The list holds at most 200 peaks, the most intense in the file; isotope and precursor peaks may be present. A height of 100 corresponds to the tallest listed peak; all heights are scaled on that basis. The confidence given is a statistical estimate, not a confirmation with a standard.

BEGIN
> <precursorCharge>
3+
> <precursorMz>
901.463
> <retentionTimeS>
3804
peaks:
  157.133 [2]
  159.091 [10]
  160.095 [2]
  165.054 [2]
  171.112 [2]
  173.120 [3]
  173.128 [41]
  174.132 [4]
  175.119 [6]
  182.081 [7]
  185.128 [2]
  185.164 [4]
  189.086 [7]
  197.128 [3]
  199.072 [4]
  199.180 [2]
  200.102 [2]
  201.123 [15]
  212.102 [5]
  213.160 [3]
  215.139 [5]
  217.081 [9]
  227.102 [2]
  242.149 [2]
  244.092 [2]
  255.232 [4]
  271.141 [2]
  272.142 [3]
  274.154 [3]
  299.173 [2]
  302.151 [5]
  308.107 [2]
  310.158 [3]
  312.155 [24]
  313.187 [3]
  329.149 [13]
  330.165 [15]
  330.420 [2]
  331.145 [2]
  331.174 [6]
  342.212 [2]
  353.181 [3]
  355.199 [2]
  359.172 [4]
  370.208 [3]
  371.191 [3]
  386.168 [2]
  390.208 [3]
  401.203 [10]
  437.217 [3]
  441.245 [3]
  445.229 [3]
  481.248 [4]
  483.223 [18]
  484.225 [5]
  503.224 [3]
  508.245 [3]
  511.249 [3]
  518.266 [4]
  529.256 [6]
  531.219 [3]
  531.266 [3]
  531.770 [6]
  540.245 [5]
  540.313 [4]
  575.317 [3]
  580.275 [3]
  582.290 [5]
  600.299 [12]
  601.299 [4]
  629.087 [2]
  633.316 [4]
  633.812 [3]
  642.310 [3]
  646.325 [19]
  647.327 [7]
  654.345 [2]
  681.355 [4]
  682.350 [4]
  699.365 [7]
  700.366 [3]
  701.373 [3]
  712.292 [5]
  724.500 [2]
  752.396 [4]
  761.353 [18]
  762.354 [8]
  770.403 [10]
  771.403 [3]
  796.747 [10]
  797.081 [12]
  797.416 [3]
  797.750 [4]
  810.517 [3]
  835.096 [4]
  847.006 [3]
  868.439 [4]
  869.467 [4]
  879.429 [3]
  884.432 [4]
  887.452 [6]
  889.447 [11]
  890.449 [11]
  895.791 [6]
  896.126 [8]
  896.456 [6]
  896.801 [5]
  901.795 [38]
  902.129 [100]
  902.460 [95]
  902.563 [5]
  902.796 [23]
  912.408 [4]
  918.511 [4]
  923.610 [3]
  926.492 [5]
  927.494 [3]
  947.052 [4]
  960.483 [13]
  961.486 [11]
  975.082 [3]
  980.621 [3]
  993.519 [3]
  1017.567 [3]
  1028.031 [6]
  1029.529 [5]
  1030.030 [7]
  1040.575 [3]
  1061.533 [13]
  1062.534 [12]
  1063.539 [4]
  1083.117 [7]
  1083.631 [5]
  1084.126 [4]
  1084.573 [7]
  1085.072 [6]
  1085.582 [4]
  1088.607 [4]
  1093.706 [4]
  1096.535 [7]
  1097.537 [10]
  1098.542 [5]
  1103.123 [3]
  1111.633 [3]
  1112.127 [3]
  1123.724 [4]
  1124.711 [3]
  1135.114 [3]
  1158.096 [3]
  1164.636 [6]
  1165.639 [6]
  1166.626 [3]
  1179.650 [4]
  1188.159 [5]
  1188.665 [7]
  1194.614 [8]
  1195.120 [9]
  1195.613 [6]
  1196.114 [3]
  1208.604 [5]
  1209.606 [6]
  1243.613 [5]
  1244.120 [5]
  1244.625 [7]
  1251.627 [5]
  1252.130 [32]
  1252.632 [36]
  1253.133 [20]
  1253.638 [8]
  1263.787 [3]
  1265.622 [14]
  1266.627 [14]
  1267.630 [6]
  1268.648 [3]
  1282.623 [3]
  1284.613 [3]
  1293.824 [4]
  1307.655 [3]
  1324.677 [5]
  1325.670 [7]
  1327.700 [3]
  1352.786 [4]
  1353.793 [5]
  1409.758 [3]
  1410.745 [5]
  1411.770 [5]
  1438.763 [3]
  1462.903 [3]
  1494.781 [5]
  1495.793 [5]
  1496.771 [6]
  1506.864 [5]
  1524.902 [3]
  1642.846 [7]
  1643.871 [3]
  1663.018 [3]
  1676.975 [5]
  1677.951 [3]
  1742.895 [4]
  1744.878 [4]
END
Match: TVDGYLLRVFC(+57.02)IGFTAKDQQSQR (confident)
Modified residues: carbamidomethylation on C11 | Elemental formula: C119H188N34O36S | Calculated mass: 2701.3646 Da | Observed mass: 2701.367 Da | Residues whose order the peaks leave open: T1-V2, D3-R8, S21-Q22
Interpreted peaks: a2 at 173.128; a2 M+1 at 174.132; y1 at 175.119; b2 at 201.123; int(C(+57.02)IG) at 331.145; y3 at 390.208; y7²⁺ at 445.229; y4 at 518.266; y9²⁺ at 531.266; y11²⁺ at 633.316; y5 at 646.325; y5 M+1 at 647.327; y6 at 761.353; y6 M+1 at 762.354; y15-NH3²⁺ at 884.432; y7 at 889.447; y7 M+1 at 890.449; p-NH3³⁺ at 895.791; p-NH3³⁺ M+1 at 896.126; p-NH3³⁺ M+2 at 896.456; b8 at 918.511; y8 at 960.483; y8 M+1 at 961.486; b9 at 1017.567; y9 at 1061.533; y9 M+1 at 1062.534; y9 M+2 at 1063.539; b10 at 1164.636; b10 M+1 at 1165.639; y10 at 1208.604; y10 M+1 at 1209.606; y21²⁺ at 1251.627; y11 at 1265.622; y11 M+1 at 1266.627; y11 M+2 at 1267.630; b11-NH3 at 1307.655; b11 at 1324.677; b11 M+1 at 1325.670; b13 at 1494.781; b13 M+1 at 1495.793; b15 at 1742.895

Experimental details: Organism: Drosophila melanogaster. Experimental condition: material: ovary; extract: streptavidin-enriched biotinylated peptides. Digestion of the proteins employed trypsin. The fragmentation method was HCD, and the measurements were made on Orbitrap Eclipse.